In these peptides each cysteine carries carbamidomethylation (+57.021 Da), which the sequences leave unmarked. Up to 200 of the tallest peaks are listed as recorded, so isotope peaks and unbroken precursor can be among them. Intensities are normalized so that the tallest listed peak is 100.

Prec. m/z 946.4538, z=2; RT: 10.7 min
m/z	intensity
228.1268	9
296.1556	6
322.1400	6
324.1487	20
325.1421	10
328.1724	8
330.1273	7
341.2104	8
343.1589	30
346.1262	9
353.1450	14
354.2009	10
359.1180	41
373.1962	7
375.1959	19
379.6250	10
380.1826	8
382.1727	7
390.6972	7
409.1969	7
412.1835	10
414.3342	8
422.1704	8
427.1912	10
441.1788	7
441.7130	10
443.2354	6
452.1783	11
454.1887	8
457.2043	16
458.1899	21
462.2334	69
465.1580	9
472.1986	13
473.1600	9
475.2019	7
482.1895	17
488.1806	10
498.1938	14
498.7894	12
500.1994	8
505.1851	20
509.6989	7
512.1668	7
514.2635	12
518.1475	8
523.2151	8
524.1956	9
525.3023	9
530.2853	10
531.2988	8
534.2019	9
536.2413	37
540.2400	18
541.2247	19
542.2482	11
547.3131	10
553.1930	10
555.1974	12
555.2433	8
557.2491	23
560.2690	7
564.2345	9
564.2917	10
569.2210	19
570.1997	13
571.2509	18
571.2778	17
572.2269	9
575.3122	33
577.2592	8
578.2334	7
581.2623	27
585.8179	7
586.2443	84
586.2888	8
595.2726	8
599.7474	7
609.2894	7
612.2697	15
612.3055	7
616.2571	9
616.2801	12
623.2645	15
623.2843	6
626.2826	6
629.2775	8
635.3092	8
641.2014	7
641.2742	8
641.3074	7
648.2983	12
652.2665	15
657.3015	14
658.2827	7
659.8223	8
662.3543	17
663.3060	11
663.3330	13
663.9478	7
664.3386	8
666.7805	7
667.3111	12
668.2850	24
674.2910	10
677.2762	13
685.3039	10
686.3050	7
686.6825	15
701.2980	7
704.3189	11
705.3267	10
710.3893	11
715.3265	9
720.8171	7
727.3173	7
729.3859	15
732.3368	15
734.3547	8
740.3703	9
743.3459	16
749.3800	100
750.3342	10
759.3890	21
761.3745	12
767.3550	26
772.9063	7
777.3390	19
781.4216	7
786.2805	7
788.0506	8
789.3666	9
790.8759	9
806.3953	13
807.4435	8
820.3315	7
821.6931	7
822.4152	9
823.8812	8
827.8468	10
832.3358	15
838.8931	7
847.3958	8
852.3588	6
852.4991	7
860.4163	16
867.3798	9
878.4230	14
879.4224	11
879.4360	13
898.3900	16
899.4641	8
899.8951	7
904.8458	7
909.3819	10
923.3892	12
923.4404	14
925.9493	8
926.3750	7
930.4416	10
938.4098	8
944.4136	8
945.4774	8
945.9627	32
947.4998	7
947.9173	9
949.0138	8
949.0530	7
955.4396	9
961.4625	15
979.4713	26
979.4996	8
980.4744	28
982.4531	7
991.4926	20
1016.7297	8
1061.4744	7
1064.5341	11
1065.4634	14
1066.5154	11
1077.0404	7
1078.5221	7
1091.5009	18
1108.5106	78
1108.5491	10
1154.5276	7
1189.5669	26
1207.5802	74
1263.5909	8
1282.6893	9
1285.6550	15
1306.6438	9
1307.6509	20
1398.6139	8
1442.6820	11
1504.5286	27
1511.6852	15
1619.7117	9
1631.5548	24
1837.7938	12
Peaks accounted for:
y7: 749.3800
b5: 586.2443
y10: 1108.5106
y11: 1207.5802
y4: 462.2334
DNE internal: 359.1180
y5: 575.3122
b3: 343.1589
y9+i: 980.4744
y9: 979.4713
b7-17: 767.3550
y11-18: 1189.5669
b6-17: 668.2850
DNEV internal: 458.1899
b5-17: 569.2210
y3: 375.1959
y10-17: 1091.5009
y6: 662.3543
y8-18: 860.4163
b4: 457.2043
y9-18: 961.4625
y8: 878.4230
b6-18: 667.3111
y8+i: 879.4224
b6: 685.3039
y12: 1306.6438
y15-18^2: 823.8812
b6+i: 686.3050
Best match: NLDNEVVETESSISNNK
Est. probability: 0.99
Also possible: -
Chemical formula: C76H126N22O34 | Calculated mass: 1890.8807 Da | Explained intensity: 32% | Bond coverage: 12 of 16 | Organism: Saccharomyces cerevisiae

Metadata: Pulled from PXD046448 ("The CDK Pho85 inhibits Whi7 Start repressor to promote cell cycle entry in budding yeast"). Origin (species): Saccharomyces cerevisiae. Sample details: genotype: wild type; method: TiO2 phospho enrichment, timsTOF Flex ddaPASEF. Protease: trypsin.